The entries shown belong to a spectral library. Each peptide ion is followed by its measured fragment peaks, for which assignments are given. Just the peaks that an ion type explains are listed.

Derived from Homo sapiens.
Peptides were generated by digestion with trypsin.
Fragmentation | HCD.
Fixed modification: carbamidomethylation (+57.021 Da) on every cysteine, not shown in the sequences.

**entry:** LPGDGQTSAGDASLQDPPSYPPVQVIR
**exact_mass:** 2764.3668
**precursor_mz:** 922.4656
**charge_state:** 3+
mz,Abund,assignment
136.075,2,immonium Y
175.120,6,y1
244.094,7,QD internal
264.135,11,PPS-H2O internal
282.145,3,PPS internal
288.202,5,y2
357.177,5,LQD internal
383.192,3,b4
387.270,6,y3
444.209,4,SLQD internal
445.212,11,PPSY internal
455.193,3,PGDGQ internal
515.331,12,y4
626.862,32,y11++
627.361,34,y11++ 13C
669.315,4,b7
711.456,6,y6
808.507,100,y7
810.378,4,b9-NH3
827.381,5,b9
971.559,9,y8
999.441,6,b11
1070.476,5,b12
1139.507,11,b13-H2O
1155.666,24,y10
1252.726,27,y11
1513.690,24,b16
Match confidence: 99%